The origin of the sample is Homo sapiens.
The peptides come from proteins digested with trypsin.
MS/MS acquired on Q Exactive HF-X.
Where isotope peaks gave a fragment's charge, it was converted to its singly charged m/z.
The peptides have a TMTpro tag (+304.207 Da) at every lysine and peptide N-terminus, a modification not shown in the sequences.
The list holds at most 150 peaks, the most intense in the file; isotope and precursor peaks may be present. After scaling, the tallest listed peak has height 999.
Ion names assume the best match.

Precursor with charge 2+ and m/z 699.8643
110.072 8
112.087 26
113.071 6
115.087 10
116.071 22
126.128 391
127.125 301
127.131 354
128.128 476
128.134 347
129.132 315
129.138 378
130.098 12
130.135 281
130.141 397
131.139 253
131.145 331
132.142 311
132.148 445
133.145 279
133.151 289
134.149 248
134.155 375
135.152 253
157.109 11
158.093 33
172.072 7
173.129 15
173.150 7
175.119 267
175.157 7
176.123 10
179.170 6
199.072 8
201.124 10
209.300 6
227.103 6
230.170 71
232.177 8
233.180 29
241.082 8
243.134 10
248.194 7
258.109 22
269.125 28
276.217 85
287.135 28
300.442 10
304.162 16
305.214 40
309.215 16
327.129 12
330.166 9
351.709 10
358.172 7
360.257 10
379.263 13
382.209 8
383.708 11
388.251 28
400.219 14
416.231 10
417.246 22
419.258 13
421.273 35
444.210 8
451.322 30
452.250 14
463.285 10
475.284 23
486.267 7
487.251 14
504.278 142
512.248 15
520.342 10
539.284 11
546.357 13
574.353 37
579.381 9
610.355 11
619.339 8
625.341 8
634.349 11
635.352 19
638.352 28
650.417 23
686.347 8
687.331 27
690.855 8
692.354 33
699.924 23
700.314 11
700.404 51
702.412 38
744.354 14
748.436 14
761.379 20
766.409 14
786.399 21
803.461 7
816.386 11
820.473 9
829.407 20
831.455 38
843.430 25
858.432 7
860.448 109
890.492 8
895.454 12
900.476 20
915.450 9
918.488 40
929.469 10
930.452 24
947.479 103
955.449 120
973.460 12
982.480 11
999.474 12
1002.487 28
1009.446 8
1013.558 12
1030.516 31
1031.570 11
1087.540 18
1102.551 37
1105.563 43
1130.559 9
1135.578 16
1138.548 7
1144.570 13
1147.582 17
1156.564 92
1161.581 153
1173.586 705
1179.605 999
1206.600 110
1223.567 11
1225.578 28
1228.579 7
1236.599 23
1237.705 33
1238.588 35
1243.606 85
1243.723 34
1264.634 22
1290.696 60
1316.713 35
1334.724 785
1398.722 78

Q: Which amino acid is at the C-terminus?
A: Arginine [R].

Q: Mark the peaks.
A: 175.119: y1 +R, 304.162: y2 +E, 417.246: y3 +L, 504.278: y4 +S, 761.379: y6 +QE, 860.448: y7 +V, 947.479: y8 +S, 452.250: b1 +M[Oxidation], 539.284: b2 +S, 638.352: b3 +V, 766.409: b4 +Q, 895.454: b5 +E, 982.480: b6 +S, 157.109: y1-H2O, 158.093: y1-NH3, 287.135: y2-NH3, 400.219: y3-NH3, 486.267: y4-H2O, 487.251: y4-NH3, 744.354: y6-NH3, 929.469: y8-H2O, 930.452: y8-NH3, 475.284: b2-CH4SO, 574.353: b3-CH4SO, 702.412: b4-CH4SO, 831.455: b5-CH4SO, 918.488: b6-CH4SO, 1031.570: b7-CH4SO, 1206.600: b8-H2O, 610.355: a3, 690.855: prec-H2O²⁺, 1398.722: prec, 112.087: immonium R-NH3, 305.214: tag ion, 126.128: reporter, 127.125: reporter, 127.131: reporter, 128.128: reporter, 128.134: reporter, 129.132: reporter, 129.138: reporter, 130.135: reporter, 130.141: reporter, 131.139: reporter, 131.145: reporter, 132.142: reporter, 132.148: reporter, 133.145: reporter, 133.151: reporter, 134.149: reporter, 134.155: reporter, 135.152: reporter, 176.123: y1 M+1

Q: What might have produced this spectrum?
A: M[Oxidation]SVQESLER [high, 99%]

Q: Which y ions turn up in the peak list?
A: y1, y2, y3, y4, y6, y7 and y8.

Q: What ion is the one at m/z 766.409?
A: Identity of m/z 766.409: b4 - the first 4 residues (MSVQ), charge 1+.

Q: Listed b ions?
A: b1, b2, b3, b4, b5 and b6.